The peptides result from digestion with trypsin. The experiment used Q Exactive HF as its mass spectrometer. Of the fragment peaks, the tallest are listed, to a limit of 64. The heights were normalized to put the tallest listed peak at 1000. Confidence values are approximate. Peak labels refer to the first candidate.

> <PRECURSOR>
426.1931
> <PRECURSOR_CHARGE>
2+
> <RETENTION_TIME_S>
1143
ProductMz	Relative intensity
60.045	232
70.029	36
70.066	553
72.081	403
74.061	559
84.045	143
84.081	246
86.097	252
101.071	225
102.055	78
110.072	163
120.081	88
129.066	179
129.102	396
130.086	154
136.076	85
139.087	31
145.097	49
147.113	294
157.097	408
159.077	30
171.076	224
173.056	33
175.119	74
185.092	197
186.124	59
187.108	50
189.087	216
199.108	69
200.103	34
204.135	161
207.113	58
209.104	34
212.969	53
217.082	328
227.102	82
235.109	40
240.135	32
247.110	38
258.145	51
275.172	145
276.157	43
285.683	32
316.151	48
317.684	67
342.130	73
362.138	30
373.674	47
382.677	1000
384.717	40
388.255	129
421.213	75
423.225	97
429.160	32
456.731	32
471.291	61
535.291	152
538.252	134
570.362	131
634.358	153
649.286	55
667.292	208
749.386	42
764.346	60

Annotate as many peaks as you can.
mz,ion
382.677,y6(2+)
70.066,P immonium
157.097,a2
129.102,y1-H2O
147.113,y1
84.081,K-NH3 immonium
60.045,a1
667.292,y5
185.092,b2
130.086,y1-NH3
84.045,E-H2O immonium
538.252,y4
423.225,y3
120.081,F immonium
102.055,E immonium
342.130,internal-PED
764.346,y6
649.286,y5-H2O
258.145,y2-H2O
373.674,y6-H2O(2+)
276.157,y2
429.160,b4

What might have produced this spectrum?
SPEDFEK
Confidence: 99%